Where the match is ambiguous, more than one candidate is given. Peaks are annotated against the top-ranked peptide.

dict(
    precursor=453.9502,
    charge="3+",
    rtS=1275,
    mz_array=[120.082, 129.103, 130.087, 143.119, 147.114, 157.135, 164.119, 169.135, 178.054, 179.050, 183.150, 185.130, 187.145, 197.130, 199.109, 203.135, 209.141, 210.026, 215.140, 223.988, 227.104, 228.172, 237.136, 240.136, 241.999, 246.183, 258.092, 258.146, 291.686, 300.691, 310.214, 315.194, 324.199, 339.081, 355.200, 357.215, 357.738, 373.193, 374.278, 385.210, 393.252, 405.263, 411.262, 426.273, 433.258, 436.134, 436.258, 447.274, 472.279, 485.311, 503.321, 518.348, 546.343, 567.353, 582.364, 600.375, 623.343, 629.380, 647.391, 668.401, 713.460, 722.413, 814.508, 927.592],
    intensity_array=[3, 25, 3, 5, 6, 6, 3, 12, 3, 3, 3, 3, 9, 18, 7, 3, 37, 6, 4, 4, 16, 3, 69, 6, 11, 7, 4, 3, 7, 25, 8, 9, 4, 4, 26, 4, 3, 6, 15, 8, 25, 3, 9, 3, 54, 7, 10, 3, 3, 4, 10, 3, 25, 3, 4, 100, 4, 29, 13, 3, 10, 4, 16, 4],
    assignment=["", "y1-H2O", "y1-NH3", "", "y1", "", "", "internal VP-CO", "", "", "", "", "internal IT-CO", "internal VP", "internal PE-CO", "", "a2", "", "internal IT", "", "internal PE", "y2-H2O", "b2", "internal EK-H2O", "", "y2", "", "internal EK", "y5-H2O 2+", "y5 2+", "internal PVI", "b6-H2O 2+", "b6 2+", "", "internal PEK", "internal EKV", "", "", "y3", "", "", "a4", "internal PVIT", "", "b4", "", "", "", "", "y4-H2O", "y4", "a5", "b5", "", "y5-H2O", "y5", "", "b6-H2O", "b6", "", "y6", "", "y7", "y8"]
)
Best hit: HVPVITLPEKVK [confident, 99%]
Formula: C64H110N16O16 | Mass error: +0.1 ppm | From protein: Putative superoxide reductase (KsCSTR_48350, Q1PVQ5) | Residues: 24-35 | Protein's organism: Kuenenia stuttgartiensis | Residues whose order the peaks leave open: H1-V2, P3-V4

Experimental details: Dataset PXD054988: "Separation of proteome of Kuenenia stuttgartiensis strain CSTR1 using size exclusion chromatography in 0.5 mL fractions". Sample source (organism): Candidatus Kuenenia stuttgartensis. French press lysis, SEC (Superdex 200, 100 mM ammonium bicarbonate), GAPDH internal standard, DTT/IAA, trypsin digestion, C18 desalting, nano-LC-MS/MS on Orbitrap Fusion, 60 min gradient. Conditions of this sample: run type: fraction series; strain: CSTR1; material: cell extract; extract: size exclusion fraction F17 (0.5 mL); fraction: F17. Protein cleavage by trypsin. Note that the data were acquired on Orbitrap Fusion with HCD fragmentation.